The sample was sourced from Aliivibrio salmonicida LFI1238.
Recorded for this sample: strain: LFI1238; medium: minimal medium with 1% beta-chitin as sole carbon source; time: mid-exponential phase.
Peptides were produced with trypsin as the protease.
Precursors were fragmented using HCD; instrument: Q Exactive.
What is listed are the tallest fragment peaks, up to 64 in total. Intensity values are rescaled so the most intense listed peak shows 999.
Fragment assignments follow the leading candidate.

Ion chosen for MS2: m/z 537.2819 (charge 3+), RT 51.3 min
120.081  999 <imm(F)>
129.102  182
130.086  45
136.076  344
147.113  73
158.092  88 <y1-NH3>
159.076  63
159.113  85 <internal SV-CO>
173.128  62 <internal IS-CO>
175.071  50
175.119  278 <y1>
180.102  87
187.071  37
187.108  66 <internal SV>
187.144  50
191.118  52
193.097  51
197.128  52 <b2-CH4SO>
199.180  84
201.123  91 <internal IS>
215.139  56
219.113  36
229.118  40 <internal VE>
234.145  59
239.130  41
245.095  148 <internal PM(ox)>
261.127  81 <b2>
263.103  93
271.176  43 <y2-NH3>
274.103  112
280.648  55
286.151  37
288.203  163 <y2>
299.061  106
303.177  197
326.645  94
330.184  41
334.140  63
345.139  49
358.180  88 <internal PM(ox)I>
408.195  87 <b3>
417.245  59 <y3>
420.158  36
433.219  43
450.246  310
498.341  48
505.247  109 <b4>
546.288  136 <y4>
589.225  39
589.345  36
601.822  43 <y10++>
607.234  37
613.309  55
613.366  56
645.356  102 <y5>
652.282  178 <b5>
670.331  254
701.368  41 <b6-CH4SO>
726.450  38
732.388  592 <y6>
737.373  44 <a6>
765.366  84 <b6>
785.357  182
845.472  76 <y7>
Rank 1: IM(ox)FPM(ox)IISVEEIR
Probability: 99%
Mods: oxidation on M2 and oxidation on M5; Formula: C72H120N16O21S2; Precursor error: -1.0 ppm; Share of listed intensity explained: 54%; Backbone bonds with an ion: 11 of 12; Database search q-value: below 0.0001; Source protein: Phosphoenolpyruvate-protein phosphotransferase (ptsI, B6EJR1); Residues whose order the peaks leave open: I1-M2
Probably mixed in: TGDAFDAFDGYFGAR, 3+, precursor 537.24. Ions: b2 159.076 | b3 274.103 | y3 303.177 | b4 345.139 | y4 450.246 | b6 607.234 | y5 613.309 | y6 670.331 | y7 785.357